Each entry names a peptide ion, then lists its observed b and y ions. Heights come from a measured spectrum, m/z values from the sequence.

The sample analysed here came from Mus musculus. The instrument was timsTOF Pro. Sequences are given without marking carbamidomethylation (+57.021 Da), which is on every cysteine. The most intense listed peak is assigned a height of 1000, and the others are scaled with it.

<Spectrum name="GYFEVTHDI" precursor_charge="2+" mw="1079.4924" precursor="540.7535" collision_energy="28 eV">
<mz_values>368.1605 384.1878 485.2354 497.2031 584.3038 596.2715 697.3192 713.3464 834.3781 860.4149 949.4050</mz_values>
<intensity_values>173 328 571 123 1000 41 49 803 54 781 55</intensity_values>
<assignment>"b_3" "y_3" "y_4" "b_4" "y_5" "b_5" "b_6" "y_6" "b_7" "y_7" "b_8"</assignment>
</Spectrum>

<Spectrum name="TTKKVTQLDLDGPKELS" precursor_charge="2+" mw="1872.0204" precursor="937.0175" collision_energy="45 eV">
<mz_values>558.3610 573.3243 630.3457 659.4086 745.3727 858.4567 900.5513 973.4836 1015.5782 1086.5677</mz_values>
<intensity_values>500 812 688 500 578 141 1000 297 281 531</intensity_values>
<assignment>"b_5" "y_5" "y_6" "b_6" "y_7" "y_8" "b_8" "y_9" "b_9" "y_10"</assignment>
</Spectrum>

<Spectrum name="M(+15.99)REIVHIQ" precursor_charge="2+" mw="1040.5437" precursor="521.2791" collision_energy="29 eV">
<mz_values>304.1438 397.2194 433.1864 496.2878 546.2704 609.3719 645.3389 738.4145 782.3978 895.4818</mz_values>
<intensity_values>28 306 163 121 208 56 1000 90 522 180</intensity_values>
<assignment>"b_2" "y_3" "b_3" "y_4" "b_4" "y_5" "b_5" "y_6" "b_6" "b_7"</assignment>
</Spectrum>

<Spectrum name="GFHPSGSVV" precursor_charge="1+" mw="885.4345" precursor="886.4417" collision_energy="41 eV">
<mz_values>342.1561 439.2088 448.2402 526.2408 545.2930 583.2623 670.2944 682.3519 769.3628</mz_values>
<intensity_values>755 657 382 618 1000 274 441 490 608</intensity_values>
<assignment>"b_3" "b_4" "y_5" "b_5" "y_6" "b_6" "b_7" "y_7" "b_8"</assignment>
</Spectrum>

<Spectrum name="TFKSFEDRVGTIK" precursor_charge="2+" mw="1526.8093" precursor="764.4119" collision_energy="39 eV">
<mz_values>361.2445 377.2183 418.2660 464.2504 517.3344 611.3188 673.4355 740.3614 788.4625 855.3883 917.5051 1011.4894 1064.5735</mz_values>
<intensity_values>742 652 742 1000 573 202 809 573 730 618 551 719 225</intensity_values>
<assignment>"y_3" "b_3" "y_4" "b_4" "y_5" "b_5" "y_6" "b_6" "y_7" "b_7" "y_8" "b_8" "y_9"</assignment>
</Spectrum>

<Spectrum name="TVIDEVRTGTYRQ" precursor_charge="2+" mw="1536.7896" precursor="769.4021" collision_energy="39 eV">
<mz_values>303.1775 314.2074 429.2344 466.2408 558.2770 624.3100 725.3577 813.4465</mz_values>
<intensity_values>1000 488 415 500 598 768 829 415</intensity_values>
<assignment>"y_2" "b_3" "b_4" "y_3" "b_5" "y_5" "y_6" "b_7"</assignment>
</Spectrum>

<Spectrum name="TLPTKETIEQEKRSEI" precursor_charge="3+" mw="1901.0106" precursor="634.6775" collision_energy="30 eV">
<mz_values>509.7618 616.8277 632.3726 670.3770 681.3490 771.4247 795.9203 844.4467 889.4738 1013.5513 1018.5164</mz_values>
<intensity_values>1000 586 900 386 500 757 957 914 700 300 586</intensity_values>
<assignment>"y_8++" "y_10++" "y_5" "b_6" "y_11++" "b_7" "y_13++" "y_14++" "y_7" "b_9" "y_8"</assignment>
</Spectrum>

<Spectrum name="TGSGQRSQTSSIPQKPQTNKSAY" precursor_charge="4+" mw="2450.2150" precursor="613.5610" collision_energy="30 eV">
<mz_values>452.2176 454.7273 468.2453 518.7747 539.2496 582.2882 587.2896 595.7916 631.3304 687.8724 708.3473 731.3884 774.9045 802.3802 811.3945 825.4283 903.4279 908.4472 990.4599 1036.5422 1077.4919</mz_values>
<intensity_values>480 480 240 137 269 126 211 383 1000 371 360 400 600 280 154 286 286 743 337 131 126</intensity_values>
<assignment>"b_9++" "y_8++" "y_4" "y_9++" "b_11++" "y_5" "b_6" "b_12++" "y_11++" "y_12++" "b_14++" "y_13++" "y_14++" "b_8" "y_7" "y_15++" "b_9" "y_8" "b_10" "y_9" "b_11"</assignment>
</Spectrum>

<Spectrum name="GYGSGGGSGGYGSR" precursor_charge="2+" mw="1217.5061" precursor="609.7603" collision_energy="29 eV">
<mz_values>319.1725 365.1456 422.1670 479.1885 482.2358 539.2573 596.2787 623.2420 683.3107 737.2849 740.3322 797.3536 854.3751 900.3483 941.4072 998.4286</mz_values>
<intensity_values>875 925 712 450 775 663 812 638 488 325 575 763 1000 425 675 725</intensity_values>
<assignment>"y_3" "b_4" "b_5" "b_6" "y_4" "y_5" "y_6" "b_8" "y_7" "b_10" "y_8" "y_9" "y_10" "b_11" "y_11" "y_12"</assignment>
</Spectrum>

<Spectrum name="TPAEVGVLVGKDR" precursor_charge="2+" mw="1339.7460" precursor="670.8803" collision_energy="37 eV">
<mz_values>399.1874 418.2408 475.2623 498.2558 555.2773 574.3307 654.3457 687.4148 767.4298 786.4832 843.5047 866.4982 942.5731 1071.6157</mz_values>
<intensity_values>802 542 625 771 396 854 604 740 531 448 1000 104 917 479</intensity_values>
<assignment>"b_4" "y_3" "y_4" "b_5" "b_6" "y_5" "b_7" "y_6" "b_8" "y_7" "y_8" "b_9" "y_9" "y_10"</assignment>
</Spectrum>

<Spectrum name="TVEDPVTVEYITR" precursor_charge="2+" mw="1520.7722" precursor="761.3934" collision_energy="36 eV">
<mz_values>330.1660 445.1929 542.2457 552.3140 641.3141 681.3566 742.3618 780.4250 841.4302 881.4727 980.5411 1077.5939</mz_values>
<intensity_values>463 456 320 490 1000 129 286 252 252 640 238 156</intensity_values>
<assignment>"b_3" "b_4" "b_5" "y_4" "b_6" "y_5" "b_7" "y_6" "b_8" "y_7" "y_8" "y_9"</assignment>
</Spectrum>

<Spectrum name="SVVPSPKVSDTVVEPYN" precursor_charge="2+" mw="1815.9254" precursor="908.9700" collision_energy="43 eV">
<mz_values>296.1241 383.2289 393.1768 470.2609 522.2195 567.3137 621.2878 794.4771 821.4039 996.5360 1097.5837</mz_values>
<intensity_values>300 96 1000 144 355 73 163 73 125 57 176</intensity_values>
<assignment>"y_2" "b_4" "y_3" "b_5" "y_4" "b_6" "y_5" "b_8" "y_7" "b_10" "b_11"</assignment>
</Spectrum>